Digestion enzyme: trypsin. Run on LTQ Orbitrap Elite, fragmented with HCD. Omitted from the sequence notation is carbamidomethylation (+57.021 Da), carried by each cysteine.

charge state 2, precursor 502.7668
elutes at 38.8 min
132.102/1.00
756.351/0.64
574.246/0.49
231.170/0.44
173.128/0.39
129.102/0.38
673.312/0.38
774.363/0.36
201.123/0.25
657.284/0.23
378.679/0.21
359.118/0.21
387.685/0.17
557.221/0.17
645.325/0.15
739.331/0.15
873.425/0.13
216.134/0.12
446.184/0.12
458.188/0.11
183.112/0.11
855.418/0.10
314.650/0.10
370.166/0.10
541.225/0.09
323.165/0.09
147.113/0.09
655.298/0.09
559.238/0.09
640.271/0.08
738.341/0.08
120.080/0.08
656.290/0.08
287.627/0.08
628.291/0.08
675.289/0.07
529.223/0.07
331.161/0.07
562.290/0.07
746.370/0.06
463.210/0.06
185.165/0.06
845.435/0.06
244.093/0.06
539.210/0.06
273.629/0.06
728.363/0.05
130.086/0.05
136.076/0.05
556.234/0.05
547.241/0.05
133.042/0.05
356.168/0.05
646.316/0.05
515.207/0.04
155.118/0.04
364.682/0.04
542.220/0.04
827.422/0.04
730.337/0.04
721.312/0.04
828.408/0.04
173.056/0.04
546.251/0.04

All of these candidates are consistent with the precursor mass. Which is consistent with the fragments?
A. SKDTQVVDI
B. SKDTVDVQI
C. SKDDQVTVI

Candidate C. Matched ions (b and y): 4 for A, 5 for B and 11 for C.

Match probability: 0.99
Annotation:
* 132.102 = y1 +I
* 231.170 = y2 +V
* 216.134 = b2 +SK
* 331.161 = b3 +D
* 446.184 = b4 +D
* 574.246 = b5 +Q
* 287.627 = b5(2+)
* 673.312 = b6 +V
* 774.363 = b7 +T
* 387.685 = b7(2+)
* 873.425 = b8 +V
* 556.234 = b5-H2O
* 557.221 = b5-NH3
* 655.298 = b6-H2O
* 656.290 = b6-NH3
* 756.351 = b7-H2O
* 378.679 = b7-H2O(2+)
* 855.418 = b8-H2O
* 546.251 = a5
* 746.370 = a7
* 845.435 = a8
* 173.128 = internal VT-CO
* 183.112 = internal VT-H2O
* 201.123 = internal VT
* 244.093 = internal DQ
* 359.118 = internal DDQ
* 458.188 = internal DDQV